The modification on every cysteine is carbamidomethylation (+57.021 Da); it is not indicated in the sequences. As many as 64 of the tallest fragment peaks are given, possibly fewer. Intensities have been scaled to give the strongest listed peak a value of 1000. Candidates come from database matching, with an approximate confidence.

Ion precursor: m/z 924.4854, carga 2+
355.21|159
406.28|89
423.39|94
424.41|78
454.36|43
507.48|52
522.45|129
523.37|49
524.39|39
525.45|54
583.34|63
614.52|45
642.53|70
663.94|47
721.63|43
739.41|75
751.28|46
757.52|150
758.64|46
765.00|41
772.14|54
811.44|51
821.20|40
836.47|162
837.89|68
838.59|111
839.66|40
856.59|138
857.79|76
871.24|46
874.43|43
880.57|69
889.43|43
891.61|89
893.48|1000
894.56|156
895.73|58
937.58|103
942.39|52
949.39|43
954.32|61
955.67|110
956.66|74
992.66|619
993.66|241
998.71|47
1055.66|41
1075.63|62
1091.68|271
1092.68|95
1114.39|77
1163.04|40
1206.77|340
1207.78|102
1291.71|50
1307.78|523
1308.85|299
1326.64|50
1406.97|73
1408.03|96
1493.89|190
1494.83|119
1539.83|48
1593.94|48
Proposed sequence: PSAVSVTDVVGNAEVLYK 0.90
Bond coverage: 10 of 17
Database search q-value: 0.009
From protein: Lipoprotein (MXAN_2710, Q1D8U6)
Residues: 217-234
Cleavage: one end was not made by the enzyme
Order not shown by the fragments: P1-V4, N12-E14, L16-K18
Assignments:
y3: 423.39
y4: 522.45
y7: 836.47
y8: 893.48
y9: 992.66
y10: 1091.68
y11: 1206.77
y12: 1307.78
y13: 1406.97
y14: 1493.89
b4: 355.21
b7: 642.53
b8: 757.52
b9: 856.59
b10: 955.67
b14: 1326.64
y3-NH3: 406.28
b8-H2O: 739.41
b9-H2O: 838.59
b10-H2O: 937.58
a7: 614.52
b8 M+1: 758.64
b9-H2O M+1: 839.66
y8 M+1: 894.56
b10 M+1: 956.66
y9 M+1: 993.66
y10 M+1: 1092.68
y11 M+1: 1207.78
y12 M+1: 1308.85
y14 M+1: 1494.83

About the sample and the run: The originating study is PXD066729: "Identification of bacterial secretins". Cell envelopes isolated by mechanical breakage and differential centrifugation, Triton X-100 autolysis, ultracentrifugation, CsCl and sucrose gradients; nozzle-enriched fractions or SDS-PAGE bands trypsin-digested; label-free LC-MS/MS on Orbitrap Elite. Sample conditions: material: cell envelope. The protease used was trypsin. For these measurements the instrument was LTQ Orbitrap Elite and fragmentation was done by CID. Fragment m/z values are accurate only to about 0.5.